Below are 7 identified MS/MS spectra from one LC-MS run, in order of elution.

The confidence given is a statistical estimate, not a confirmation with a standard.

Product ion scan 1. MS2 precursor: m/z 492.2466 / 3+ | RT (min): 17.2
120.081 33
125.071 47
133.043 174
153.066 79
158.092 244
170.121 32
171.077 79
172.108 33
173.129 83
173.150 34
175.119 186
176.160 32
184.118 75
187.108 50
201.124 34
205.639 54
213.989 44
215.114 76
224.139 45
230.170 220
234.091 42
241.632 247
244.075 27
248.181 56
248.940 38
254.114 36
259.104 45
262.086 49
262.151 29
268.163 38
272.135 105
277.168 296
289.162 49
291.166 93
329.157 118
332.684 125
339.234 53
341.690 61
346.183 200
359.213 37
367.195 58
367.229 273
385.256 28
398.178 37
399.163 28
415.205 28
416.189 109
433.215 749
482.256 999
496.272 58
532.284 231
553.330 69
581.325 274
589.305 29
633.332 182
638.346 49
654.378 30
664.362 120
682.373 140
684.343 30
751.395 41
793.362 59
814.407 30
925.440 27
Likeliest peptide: [TMT6plex]-HDVTC[Carbamidomethyl]TVSGGGR (confidence 99%)
Modified residues: a TMT 6/10/11-plex tag on the N-terminus and carbamidomethylation on C5
Share of listed intensity explained: 80%
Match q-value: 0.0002
Species: Mus musculus
Marked peaks: 133.043 imm. C(cam), 158.092 y1-NH3, 173.129 int VT-CO, 175.119 y1, 184.118 b1^2, 187.108 int VS, 201.124 int VT, 215.114 y2-NH3, 230.170 cleaved tag, 234.091 int TC[Carbamidomethyl]-CO, 241.632 b2^2, 244.075 int TC[Carbamidomethyl]-H2O, 259.104 int SGGG, 262.086 int TC[Carbamidomethyl], 272.135 y3-NH3, 289.162 y3, 291.166 b3^2, 329.157 y4-NH3, 332.684 b4-H2O^2, 339.234 a1, 341.690 b4^2, 346.183 y4, 367.229 b1, 415.205 y5-H2O, 416.189 y5-NH3, 433.215 y5, 482.256 b2, 532.284 y6, 553.330 a3, 581.325 b3, 633.332 y7, 654.378 a4, 664.362 b4-H2O, 682.373 b4, 793.362 y8, 925.440 b6-H2O

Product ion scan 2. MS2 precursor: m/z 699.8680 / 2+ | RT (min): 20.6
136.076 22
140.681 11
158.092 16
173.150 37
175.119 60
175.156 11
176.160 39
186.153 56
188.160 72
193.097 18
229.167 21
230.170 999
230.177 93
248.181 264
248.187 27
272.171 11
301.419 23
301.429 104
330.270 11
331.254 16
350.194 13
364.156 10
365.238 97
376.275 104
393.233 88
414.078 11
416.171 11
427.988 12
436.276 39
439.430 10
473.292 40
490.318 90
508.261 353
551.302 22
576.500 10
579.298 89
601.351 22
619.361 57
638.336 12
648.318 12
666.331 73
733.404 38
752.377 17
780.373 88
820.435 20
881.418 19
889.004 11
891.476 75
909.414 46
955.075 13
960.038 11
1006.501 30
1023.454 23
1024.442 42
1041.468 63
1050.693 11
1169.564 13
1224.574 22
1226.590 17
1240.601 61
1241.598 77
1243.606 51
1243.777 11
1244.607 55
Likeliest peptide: [TMT6plex]-YDASNENK[TMT6plex] (confidence 99%)
Modified residues: a TMT 6/10/11-plex tag on the N-terminus and a TMT 6/10/11-plex tag on K8
Share of listed intensity explained: 62%
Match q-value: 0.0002
Marked peaks: 136.076 imm. Y, 230.170 cleaved tag, 365.238 a1, 376.275 y1, 393.233 b1, 473.292 y2-NH3, 490.318 y2, 508.261 b2, 551.302 a3, 579.298 b3, 601.351 y3-H2O, 619.361 y3, 638.336 a4, 648.318 b4-H2O, 666.331 b4, 733.404 y4, 752.377 a5, 780.373 b5, 820.435 y5, 881.418 a6, 891.476 y6, 909.414 b6, 1006.501 y7, 1023.454 b7

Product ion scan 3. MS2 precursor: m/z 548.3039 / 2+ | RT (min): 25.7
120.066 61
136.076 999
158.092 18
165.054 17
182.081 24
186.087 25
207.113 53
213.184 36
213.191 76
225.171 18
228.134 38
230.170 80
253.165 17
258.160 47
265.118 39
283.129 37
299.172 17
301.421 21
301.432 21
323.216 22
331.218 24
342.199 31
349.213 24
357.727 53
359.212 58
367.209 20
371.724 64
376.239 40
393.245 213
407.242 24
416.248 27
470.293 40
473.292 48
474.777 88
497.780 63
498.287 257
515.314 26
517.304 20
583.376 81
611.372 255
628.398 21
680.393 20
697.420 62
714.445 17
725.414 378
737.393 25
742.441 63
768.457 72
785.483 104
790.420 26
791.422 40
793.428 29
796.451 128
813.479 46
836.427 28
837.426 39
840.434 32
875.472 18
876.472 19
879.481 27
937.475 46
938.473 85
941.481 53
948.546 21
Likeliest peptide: [TMT6plex]-ERLNAYT (confidence 98%)
Modified residues: a TMT 6/10/11-plex tag on the N-terminus
Share of listed intensity explained: 62%
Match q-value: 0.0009
Species: Mus musculus
Marked peaks: 120.066 y1, 136.076 imm. Y, 158.092 int NA-CO, 186.087 int NA, 228.134 int LN, 230.170 cleaved tag, 265.118 y2-H2O, 283.129 y2, 299.172 int LNA, 331.218 a1, 359.212 b1, 371.724 b4^2, 407.242 b5^2, 498.287 b2-NH3, 515.314 b2, 611.372 b3-NH3, 628.398 b3, 714.445 a4, 725.414 b4-NH3, 737.393 y6, 742.441 b4, 785.483 a5, 796.451 b5-NH3, 813.479 b5

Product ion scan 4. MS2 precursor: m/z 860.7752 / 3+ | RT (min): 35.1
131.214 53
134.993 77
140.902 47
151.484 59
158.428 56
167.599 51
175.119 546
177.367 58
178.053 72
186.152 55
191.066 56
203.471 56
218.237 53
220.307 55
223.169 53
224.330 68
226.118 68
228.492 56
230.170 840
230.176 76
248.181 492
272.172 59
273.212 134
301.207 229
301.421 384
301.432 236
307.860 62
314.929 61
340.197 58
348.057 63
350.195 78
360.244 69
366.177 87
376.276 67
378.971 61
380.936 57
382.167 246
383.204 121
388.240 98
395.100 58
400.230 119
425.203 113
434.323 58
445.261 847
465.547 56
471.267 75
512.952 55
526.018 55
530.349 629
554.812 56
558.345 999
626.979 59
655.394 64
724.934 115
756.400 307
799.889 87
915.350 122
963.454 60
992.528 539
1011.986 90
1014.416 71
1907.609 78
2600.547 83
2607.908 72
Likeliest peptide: [TMT6plex]-ASGLPPTESNC[Carbamidomethyl]EVPRPSTAPQR (confidence 99%)
Modified residues: a TMT 6/10/11-plex tag on the N-terminus and carbamidomethylation on C11
Share of listed intensity explained: 61%
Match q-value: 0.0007
Species: Mus musculus
Marked peaks: 175.119 y1, 226.118 int PQ, 230.170 cleaved tag, 273.212 a1, 301.207 b1, 360.244 a2, 383.204 y3-NH3, 388.240 b2, 400.230 y3, 425.203 int PPTE, 445.261 b3, 471.267 y4, 530.349 a4, 554.812 y10^2, 558.345 b4, 655.394 b5, 756.400 y7, 799.889 y14^2, 963.454 y17^2, 992.528 y9-NH3, 1011.986 y18^2

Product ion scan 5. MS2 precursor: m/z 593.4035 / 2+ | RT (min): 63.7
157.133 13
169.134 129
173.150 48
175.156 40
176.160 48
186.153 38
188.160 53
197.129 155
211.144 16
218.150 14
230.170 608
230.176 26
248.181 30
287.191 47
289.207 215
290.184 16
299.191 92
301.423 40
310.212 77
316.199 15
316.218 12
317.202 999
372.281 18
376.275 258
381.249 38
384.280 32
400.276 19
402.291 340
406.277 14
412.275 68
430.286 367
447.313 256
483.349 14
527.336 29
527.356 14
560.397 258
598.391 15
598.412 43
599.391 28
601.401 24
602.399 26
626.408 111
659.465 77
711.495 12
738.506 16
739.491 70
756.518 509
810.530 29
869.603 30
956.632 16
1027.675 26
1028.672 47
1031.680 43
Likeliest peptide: [TMT6plex]-SIPVLAK[TMT6plex] (confidence 99%)
Modified residues: a TMT 6/10/11-plex tag on the N-terminus and a TMT 6/10/11-plex tag on K7
Share of listed intensity explained: 84%
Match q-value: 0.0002
Species: Mus musculus
Marked peaks: 169.134 int PV-CO, 197.129 int PV, 211.144 int IP, 230.170 cleaved tag, 289.207 a1, 310.212 int IPV, 317.202 b1, 376.275 y1, 381.249 int PVLA, 402.291 a2, 412.275 b2-H2O, 430.286 b2, 447.313 y2, 527.336 b3, 560.397 y3, 598.412 a4, 626.408 b4, 659.465 y4, 711.495 a5, 739.491 b5, 756.518 y5, 810.530 b6, 869.603 y6

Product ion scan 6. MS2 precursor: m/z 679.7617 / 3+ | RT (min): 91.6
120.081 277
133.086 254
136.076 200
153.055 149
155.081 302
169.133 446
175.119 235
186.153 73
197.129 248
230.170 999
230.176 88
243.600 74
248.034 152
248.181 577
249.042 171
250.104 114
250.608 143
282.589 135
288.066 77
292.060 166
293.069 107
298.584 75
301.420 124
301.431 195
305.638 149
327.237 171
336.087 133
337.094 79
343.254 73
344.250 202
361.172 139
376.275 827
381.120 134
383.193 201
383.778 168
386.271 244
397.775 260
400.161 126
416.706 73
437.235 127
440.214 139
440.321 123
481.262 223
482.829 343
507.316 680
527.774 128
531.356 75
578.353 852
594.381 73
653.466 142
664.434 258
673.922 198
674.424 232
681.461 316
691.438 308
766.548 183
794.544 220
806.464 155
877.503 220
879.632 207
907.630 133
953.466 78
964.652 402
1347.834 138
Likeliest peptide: [TMT6plex]-RPVVILGPVADIAMK[TMT6plex] (confidence 99%)
Modified residues: a TMT 6/10/11-plex tag on the N-terminus and a TMT 6/10/11-plex tag on K15
Share of listed intensity explained: 52%
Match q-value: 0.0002
Species: Mus musculus
Marked peaks: 230.170 cleaved tag, 376.275 y1, 383.193 int PVAD, 386.271 b1, 397.775 b5^2, 482.829 b7^2, 507.316 y2, 531.356 b8^2, 578.353 y3, 653.466 a4, 664.434 b4-NH3, 673.922 b11^2, 674.424 b11^2 13C, 681.461 b4, 691.438 y4, 766.548 a5, 794.544 b5, 806.464 y5, 877.503 y6, 879.632 a6, 907.630 b6, 964.652 b7

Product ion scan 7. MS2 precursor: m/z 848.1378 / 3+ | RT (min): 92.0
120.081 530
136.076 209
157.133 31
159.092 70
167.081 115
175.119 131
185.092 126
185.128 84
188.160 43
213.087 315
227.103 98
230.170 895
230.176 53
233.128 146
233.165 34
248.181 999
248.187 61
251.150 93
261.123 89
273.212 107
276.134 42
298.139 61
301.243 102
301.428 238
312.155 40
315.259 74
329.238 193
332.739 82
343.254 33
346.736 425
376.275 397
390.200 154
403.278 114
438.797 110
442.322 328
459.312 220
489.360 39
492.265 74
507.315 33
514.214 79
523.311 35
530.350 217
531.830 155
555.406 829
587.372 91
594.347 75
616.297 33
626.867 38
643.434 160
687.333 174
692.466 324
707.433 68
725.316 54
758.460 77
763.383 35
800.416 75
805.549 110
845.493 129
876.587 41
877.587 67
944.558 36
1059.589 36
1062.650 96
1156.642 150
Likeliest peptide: [TMT6plex]-VLLHLAADPYPDVSDLAM[Oxidation]K[TMT6plex] (confidence 99%)
Modified residues: a TMT 6/10/11-plex tag on the N-terminus, oxidation on M18 and a TMT 6/10/11-plex tag on K19
Share of listed intensity explained: 56%
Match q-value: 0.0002
Species: Mus musculus
Marked peaks: 136.076 imm. Y, 230.170 cleaved tag, 301.243 a1, 312.155 int PDV, 329.238 b1, 346.736 b4^2, 376.275 y1, 403.278 b5^2, 438.797 b6^2, 442.322 b2, 459.312 y2-CH4SO, 514.214 int PDVSD, 523.311 y2, 530.350 y3-CH4SO, 531.830 b8^2, 555.406 b3, 594.347 y3, 643.434 y4-CH4SO, 692.466 b4, 707.433 y4, 758.460 y5-CH4SO, 805.549 b5, 845.493 y6-CH4SO, 876.587 b6, 944.558 y7-CH4SO, 1059.589 y8-CH4SO, 1062.650 b8, 1156.642 y9-CH4SO

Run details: Species: Mus musculus. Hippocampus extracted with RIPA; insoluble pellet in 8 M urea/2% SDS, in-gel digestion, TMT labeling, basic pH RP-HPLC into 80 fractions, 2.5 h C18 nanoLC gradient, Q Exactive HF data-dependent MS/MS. Digest: trypsin. The spectra come from Q Exactive HF, and fragmentation was by HCD.